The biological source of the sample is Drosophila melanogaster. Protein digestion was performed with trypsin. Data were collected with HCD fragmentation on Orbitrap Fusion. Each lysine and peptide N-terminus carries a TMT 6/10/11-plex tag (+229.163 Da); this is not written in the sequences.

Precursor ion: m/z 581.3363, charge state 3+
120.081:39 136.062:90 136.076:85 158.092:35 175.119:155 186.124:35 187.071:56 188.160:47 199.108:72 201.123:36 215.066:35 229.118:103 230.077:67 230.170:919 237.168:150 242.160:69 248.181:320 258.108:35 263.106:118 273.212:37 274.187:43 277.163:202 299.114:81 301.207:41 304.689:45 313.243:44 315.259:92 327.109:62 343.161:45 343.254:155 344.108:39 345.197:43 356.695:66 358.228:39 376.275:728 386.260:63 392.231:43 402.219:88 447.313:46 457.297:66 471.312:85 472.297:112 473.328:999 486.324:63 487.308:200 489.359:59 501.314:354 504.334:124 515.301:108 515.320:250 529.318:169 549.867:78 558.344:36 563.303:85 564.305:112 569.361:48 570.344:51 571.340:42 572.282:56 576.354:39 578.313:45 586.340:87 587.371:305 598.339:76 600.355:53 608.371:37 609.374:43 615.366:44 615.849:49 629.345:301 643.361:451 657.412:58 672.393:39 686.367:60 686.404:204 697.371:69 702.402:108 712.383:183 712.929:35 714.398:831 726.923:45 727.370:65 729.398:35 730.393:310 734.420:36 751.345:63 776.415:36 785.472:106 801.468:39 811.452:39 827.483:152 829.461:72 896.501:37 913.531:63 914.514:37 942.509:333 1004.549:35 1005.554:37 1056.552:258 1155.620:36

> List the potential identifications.
1. IENGALDNVNPK (confident)

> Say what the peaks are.
230.170 [tag ion]; 237.168 [y2 2+]; 315.259 [a1]; 343.161 [int LDN]; 343.254 [b1]; 376.275 [y1]; 392.231 [y5-NH3 2+]; 472.297 [b2]; 473.328 [y2]; 558.344 [a3]; 569.361 [y3-H2O]; 570.344 [y3-NH3]; 586.340 [b3]; 587.371 [y3]; 615.366 [a4]; 643.361 [b4]; 686.404 [a5]; 697.371 [b5-NH3]; 714.398 [b5]; 827.483 [b6]; 914.514 [a7]; 942.509 [b7]; 1056.552 [b8]; 1155.620 [b9]

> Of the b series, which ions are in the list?
b1, b2, b3, b4, b5, b6, b7, b8 and b9.